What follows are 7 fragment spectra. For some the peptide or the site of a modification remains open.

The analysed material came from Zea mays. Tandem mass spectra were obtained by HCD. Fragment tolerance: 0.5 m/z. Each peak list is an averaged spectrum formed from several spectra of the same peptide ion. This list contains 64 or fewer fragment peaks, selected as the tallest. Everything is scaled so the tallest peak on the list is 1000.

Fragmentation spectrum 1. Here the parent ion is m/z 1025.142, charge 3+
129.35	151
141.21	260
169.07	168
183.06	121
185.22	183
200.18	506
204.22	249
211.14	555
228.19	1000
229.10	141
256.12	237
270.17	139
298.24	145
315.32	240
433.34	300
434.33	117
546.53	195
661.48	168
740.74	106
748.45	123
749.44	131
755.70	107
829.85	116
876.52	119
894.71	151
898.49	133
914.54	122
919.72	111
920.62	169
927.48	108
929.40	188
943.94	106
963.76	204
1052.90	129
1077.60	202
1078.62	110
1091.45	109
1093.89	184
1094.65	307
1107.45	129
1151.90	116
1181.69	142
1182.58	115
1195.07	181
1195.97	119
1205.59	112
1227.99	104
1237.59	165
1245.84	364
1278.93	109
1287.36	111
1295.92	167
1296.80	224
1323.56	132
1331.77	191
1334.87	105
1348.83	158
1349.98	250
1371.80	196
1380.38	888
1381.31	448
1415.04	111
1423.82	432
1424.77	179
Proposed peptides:
  NLSPATTSDGQITHQN[Deamidated]AMQNSQSDITQGK - tentative
  NLSPATTSDGQITHQ[Deamidated]NAMQNSQSDITQGK - doubtful
  NLSPATTSDGQ[Deamidated]ITHQNAMQNSQSDITQGK - doubtful
Same sequence; the site is what is uncertain.
Fragment matches, assuming the first: 228.19 [b2], 1380.38 [y26(2+)], 211.14 [b2-NH3], 200.18 [a2], 1423.82 [b14 or y27(2+)], 1245.84 [y23(2+)], 433.34 [y4], 204.22 [y2], 315.32 [b3], 1077.60 [y10], 546.53 [y5], 1331.77 [y25(2+)], 1195.07 [y22(2+)], 920.62 [y26(3+)], 661.48 [y6], 894.71 [y16(2+)], 298.24 [b3-NH3], 748.45 [y7], 876.52 [y8], 434.33 [y4 iso1], 1151.90 [y21(2+)], 1205.59 [y11], 1287.36 [y24-H2O(2+)], 1078.62 [y10 iso1], 927.48 [b10-NH3]

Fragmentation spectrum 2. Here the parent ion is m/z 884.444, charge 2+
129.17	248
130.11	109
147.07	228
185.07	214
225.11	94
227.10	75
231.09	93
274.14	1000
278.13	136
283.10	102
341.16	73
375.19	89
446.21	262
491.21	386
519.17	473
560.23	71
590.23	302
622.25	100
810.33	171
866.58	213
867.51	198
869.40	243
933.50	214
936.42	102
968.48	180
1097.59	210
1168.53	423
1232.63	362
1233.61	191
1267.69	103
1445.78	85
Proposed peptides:
  QGHNVAEVM[Oxidation]NLIGDVR - fairly confident
Elemental formula: C73H122N24O25S; Order taken from the database: Q1-H3, N4-V5, A6-V8, M9-I12, G13-D14, V15-R16
Fragment matches: 274.14 [y2], 519.17 [b5-NH3], 1232.63 [y11], 590.23 [b6-NH3], 446.21 [y4], 933.50 [y8], 1233.61 [y11 iso1], 1445.78 [y13]

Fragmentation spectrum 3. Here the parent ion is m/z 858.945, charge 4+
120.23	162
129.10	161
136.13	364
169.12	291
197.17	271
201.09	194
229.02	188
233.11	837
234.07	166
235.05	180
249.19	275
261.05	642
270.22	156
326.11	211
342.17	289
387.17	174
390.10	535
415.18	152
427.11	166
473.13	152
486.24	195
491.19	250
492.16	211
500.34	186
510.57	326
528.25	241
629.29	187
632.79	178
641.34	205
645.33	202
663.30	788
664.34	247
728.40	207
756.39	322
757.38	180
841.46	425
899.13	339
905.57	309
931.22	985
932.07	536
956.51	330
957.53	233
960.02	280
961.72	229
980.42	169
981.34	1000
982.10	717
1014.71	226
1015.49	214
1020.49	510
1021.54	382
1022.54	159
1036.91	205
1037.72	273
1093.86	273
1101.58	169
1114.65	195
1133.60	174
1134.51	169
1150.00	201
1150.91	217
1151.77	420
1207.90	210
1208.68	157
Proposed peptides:
  M[Oxidation]LETPGPYLLDIIVPHQ[Deamidated]EHVLPM[Oxidation]IPSGGAFK - confident
Elemental formula: C158H246N36O45S2; Order taken from the database: M1-L2, P5-L10, D11-I12, P15-V20, P22-I24, S26-K31
Fragment matches: 981.34 [y18(2+)], 931.22 [y17(2+)], 233.11 [a2], 663.30 [y7], 261.05 [b2], 390.10 [b3], 1020.49 [y10], 1151.77 [y21(2+)], 1021.54 [y10 iso1], 136.13 [imm Y], 956.51 [b25(3+)], 1037.72 [y19(2+)], 491.19 [b4], 664.34 [y7 iso1], 645.33 [b6 or y7-H2O], 1133.60 [y11], 129.10 [y1-H2O], 473.13 [b4-H2O]

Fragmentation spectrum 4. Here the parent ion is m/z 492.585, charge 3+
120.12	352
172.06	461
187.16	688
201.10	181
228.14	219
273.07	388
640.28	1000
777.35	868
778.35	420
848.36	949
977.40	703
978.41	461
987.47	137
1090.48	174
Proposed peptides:
  LTGNLEAHFNGFR - fairly confident
Elemental formula: C66H98N20O19; Order taken from the database: L1-N4, F9-R13
Fragment matches: 640.28 [y5], 848.36 [y7], 777.35 [y6], 977.40 [y8], 187.16 [a2], 978.41 [y8 iso1], 778.35 [y6 iso1], 120.12 [imm F], 1090.48 [y9]

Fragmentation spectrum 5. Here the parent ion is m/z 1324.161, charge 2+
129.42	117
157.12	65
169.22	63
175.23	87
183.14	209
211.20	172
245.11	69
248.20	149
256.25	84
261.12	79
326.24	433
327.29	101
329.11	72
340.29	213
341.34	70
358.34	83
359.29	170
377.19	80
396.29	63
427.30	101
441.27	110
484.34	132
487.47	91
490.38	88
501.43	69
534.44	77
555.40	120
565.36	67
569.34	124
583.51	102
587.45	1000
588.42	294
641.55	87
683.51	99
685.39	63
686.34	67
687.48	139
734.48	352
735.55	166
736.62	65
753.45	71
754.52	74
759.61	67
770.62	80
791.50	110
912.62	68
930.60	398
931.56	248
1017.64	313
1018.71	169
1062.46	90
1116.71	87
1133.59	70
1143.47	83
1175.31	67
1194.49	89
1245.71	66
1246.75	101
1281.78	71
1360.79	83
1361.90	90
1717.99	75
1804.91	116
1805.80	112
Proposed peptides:
  LFPLDTGVSNNEDEVSPVFPLETK - confident
Elemental formula: C119H183N27O41; Order taken from the database: L1-F2, L4-T6, G7-V8, S9-E12, S16-V18, T23-K24
Fragment matches: 587.45 [y5], 930.60 [y8 or b9], 734.48 [y6], 1017.64 [y9], 588.42 [y5 iso1], 340.29 [b3-H2O], 359.29 [y3-H2O], 1018.71 [y9 iso1], 735.55 [y6 iso1], 248.20 [y2], 687.48 [b6], 569.34 [y5-H2O or b5-NH3], 1804.91 [y16], 1805.80 [y16 iso1], 1194.49 [y22(2+)], 490.38 [y4], 1116.71 [y10], 358.34 [b3], 1360.79 [y12], 377.19 [y3], 261.12 [b2], 1245.71 [y11]

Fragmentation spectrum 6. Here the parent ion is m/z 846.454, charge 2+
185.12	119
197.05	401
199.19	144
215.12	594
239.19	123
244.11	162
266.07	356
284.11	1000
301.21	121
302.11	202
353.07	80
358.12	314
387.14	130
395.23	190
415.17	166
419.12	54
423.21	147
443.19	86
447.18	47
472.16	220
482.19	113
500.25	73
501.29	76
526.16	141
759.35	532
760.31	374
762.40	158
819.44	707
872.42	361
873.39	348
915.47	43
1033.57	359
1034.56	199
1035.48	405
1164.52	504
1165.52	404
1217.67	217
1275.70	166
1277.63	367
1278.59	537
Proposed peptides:
  LTSIIEYLWTNGGPK - confident
Elemental formula: C79H122N18O23; Order taken from the database: L1-T2, W9-T10, P14-K15
Fragment matches: 284.11 [b3-H2O], 215.12 [b2], 759.35 [y7], 1164.52 [y10], 1035.48 [y9], 1165.52 [y10 iso1], 197.05 [b2-H2O], 1277.63 [y11], 872.42 [y8], 358.12 [y4], 472.16 [y5], 302.11 [b3], 415.17 [b4], 244.11 [y2], 387.14 [a4], 301.21 [y3], 500.25 [a5], 915.47 [b8-H2O]

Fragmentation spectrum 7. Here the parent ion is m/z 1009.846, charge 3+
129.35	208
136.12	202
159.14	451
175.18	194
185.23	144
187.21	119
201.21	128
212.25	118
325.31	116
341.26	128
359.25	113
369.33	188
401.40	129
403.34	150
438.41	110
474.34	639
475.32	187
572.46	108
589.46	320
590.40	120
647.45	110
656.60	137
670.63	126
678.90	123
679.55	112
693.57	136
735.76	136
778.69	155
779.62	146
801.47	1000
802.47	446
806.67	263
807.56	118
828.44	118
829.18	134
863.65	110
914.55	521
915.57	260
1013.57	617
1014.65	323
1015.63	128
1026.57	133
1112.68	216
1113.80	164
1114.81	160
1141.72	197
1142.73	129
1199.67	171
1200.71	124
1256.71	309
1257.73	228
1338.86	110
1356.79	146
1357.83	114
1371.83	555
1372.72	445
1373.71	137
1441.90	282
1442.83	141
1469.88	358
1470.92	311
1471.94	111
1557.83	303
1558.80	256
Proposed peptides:
  LVRPGGLIGYDN[Deamidated]TLWN[Deamidated]GSVVLPDDAPMR - confident
Elemental formula: C135H211N35O42S; Order taken from the database: L1-R3, P4-L7, N12-T13, N16-G17, P22-D23, P26-M27
Fragment matches: 801.47 [y7], 474.34 [y4], 1013.57 [y9], 1371.83 [y13], 914.55 [y8], 159.14 [imm W], 802.47 [y7 iso1], 1372.72 [y13 iso1], 1014.65 [y9 iso1], 589.46 [y5], 1256.71 [y12 or b12], 1557.83 [y14], 806.67 [b8], 915.57 [y8 iso1], 1558.80 [y14 iso1], 1112.68 [y10], 136.12 [imm Y], 1141.72 [b11], 175.18 [y1], 369.33 [b3], 475.32 [y4 iso1], 1199.67 [y11], 1113.80 [y10 iso1], 403.34 [y3], 185.23 [a2 or b3(2+)], 693.57 [b7], 829.18 [b15(2+)], 1026.57 [b10], 1142.73 [b11 iso1], 401.40 [y7(2+)], 341.26 [a3], 1200.71 [y11 iso1], 590.40 [y5 iso1], 807.56 [b8 iso1], 679.55 [b13(2+)], 438.41 [a4], 863.65 [b9]